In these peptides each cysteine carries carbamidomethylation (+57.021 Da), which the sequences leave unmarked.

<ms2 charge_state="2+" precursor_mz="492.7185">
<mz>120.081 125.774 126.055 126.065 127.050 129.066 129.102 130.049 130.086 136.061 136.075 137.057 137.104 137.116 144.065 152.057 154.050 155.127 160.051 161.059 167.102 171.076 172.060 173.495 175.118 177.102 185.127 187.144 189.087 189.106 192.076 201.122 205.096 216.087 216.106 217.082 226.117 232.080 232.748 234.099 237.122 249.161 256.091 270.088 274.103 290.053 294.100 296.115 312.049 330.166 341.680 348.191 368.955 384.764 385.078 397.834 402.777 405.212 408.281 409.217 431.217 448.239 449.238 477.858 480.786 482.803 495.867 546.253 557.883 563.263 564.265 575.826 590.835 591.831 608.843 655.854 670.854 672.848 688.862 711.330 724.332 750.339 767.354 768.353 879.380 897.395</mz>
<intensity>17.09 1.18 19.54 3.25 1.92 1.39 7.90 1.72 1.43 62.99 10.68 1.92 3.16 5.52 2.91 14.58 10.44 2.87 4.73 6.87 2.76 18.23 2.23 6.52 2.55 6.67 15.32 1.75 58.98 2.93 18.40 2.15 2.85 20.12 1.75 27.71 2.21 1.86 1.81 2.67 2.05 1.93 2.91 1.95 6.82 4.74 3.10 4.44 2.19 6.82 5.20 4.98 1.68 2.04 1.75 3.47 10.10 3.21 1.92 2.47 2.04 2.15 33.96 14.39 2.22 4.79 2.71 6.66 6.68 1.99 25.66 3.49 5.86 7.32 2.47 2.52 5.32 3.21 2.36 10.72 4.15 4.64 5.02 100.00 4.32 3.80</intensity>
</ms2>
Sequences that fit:
#1 SEGFDTYR(+10)	99%
Elemental formula: C36[13C]6H59N7[15N]4O16
Calculated mass: 983.4224 Da
Explained intensity: 47%
Bond coverage: 7 of 7
From protein: Proliferating cell nuclear antigen (PCNA, P12004)
Observed mass: 983.422 Da
Fragment ions:
- F immonium, 120.081
- Y immonium, 136.075
- internal-GF-CO, 177.102
- y1, 185.127
- a2, 189.087
- internal-GF, 205.096
- b2, 217.082
- b3-H2O, 256.091
- b3, 274.103
- y2, 348.191
- y3, 449.238
- y4-H2O, 546.253
- y4, 564.265
- y5, 711.330
- y6-H2O, 750.339
- y6, 768.353
- y7-H2O, 879.380
- y7, 897.395

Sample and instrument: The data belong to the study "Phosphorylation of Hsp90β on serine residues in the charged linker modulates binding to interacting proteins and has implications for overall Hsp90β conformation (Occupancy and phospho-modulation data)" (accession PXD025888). Sample origin: Homo sapiens. Mass spectrometer: Orbitrap Fusion.